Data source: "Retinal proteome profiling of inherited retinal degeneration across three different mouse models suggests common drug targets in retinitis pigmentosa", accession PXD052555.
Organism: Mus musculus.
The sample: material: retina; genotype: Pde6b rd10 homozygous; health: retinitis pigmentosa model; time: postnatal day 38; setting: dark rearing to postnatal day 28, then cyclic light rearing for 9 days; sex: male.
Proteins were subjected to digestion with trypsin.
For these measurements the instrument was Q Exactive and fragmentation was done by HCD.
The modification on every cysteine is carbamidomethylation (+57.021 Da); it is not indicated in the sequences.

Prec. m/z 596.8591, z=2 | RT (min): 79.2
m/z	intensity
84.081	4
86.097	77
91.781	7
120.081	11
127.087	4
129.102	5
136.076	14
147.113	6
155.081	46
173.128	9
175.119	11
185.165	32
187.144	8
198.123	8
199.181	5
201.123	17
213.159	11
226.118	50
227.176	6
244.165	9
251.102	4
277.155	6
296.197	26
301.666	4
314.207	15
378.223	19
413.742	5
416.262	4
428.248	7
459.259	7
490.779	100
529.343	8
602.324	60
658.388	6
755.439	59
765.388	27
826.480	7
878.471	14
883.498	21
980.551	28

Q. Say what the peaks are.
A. 175.119 y1 +R, 416.262 y3 +LQ, 529.343 y4 +L, 658.388 y5 +E, 755.439 y6 +P, 378.223 y6(2+), 826.480 y7 +A, 413.742 y7(2+), 883.498 y8 +G, 980.551 y9 +P, 490.779 y9(2+), 213.159 b2 +IV, 185.165 a2, 127.087 internal PG-28, 155.081 internal PG, 199.181 internal LL-28, 226.118 internal PGA, 227.176 internal LL, 86.097 immonium L/I

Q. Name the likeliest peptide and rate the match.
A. IVPGAPELLQR (99%)
Probable second peptide in the scan: LSILYPATTGR (2+, m/z 596.34): 201.123 b2, 314.207 b3, 602.324 y6, 765.388 y7, 878.471 y8